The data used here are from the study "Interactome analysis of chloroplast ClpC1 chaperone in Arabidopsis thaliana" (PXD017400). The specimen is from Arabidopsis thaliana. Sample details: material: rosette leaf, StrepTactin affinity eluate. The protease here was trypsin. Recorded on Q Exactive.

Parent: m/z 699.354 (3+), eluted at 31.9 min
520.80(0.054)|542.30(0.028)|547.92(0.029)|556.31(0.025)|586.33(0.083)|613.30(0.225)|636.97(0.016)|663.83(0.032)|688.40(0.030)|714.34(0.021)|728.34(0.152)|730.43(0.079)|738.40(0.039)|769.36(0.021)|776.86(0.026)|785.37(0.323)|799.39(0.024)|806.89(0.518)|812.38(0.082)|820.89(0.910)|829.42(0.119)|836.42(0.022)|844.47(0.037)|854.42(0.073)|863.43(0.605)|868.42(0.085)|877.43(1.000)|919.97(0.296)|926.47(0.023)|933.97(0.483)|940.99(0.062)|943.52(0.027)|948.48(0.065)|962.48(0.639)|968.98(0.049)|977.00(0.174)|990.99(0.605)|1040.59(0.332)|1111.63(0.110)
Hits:
- RFSYALSREDTENAILGGP | 0.99
Mods: none
Formula: C91H142N26O31
Calculated monoisotopic mass: 2095.0334 Da
Backbone bonds with an ion: 10 of 18
Protein's organism: Arabidopsis thaliana
Order not shown by the fragments: R1-L6, S7-D10
Peak annotations:
613.30 → b10(2+)
663.83 → b11(2+)
728.34 → b12(2+)
738.40 → b6
776.86 → b13-NH3(2+)
785.37 → b13(2+)
812.38 → b14-NH3(2+)
820.89 → b14(2+)
854.42 → y9-NH3
868.42 → b15-H2O(2+)
877.43 → b15(2+)
933.97 → b16(2+)
962.48 → b17(2+)
990.99 → b18(2+)